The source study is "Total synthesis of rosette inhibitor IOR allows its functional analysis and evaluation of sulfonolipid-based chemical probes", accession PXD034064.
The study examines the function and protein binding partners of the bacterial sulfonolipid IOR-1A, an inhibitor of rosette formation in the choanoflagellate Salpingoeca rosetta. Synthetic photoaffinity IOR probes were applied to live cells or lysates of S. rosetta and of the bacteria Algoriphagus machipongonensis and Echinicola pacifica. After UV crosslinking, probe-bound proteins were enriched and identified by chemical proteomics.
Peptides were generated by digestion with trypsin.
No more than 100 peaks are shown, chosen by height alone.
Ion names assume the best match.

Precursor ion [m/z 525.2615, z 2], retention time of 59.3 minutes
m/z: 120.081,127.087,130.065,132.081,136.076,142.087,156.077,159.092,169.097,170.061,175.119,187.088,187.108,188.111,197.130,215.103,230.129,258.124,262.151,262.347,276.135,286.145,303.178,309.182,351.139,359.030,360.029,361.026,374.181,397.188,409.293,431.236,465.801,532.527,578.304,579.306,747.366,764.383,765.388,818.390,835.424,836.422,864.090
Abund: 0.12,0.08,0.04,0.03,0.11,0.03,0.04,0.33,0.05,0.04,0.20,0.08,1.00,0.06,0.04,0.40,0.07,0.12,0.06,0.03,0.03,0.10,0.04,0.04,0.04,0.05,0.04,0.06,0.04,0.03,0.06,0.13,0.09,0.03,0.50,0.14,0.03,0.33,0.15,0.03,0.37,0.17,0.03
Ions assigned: 175.119 y1; 303.178 y2; 431.236 y3; 578.304 y4; 764.383 y5; 835.424 y6; 215.103 b2; 374.181 y5-NH3 2+; 818.390 y6-NH3; 187.108 a2; 230.129 int(AW-CO); 258.124 int(AW); 276.135 int(FQ); 120.081 imm(F); 159.092 imm(W); 188.111 a2 isotope; 579.306 y4 isotope; 765.388 y5 isotope; 836.422 y6 isotope
Best match: DVAWFQQR
Estimated probability: 0.99
Formula: C48H68N14O13
Theoretical neutral mass: 1048.5090 Da
Precursor mass error: -0.6 ppm
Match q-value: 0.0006
Protein: Dynein (PTSG_09935, F2UNK1)
Residues the ladder does not order: D1-V2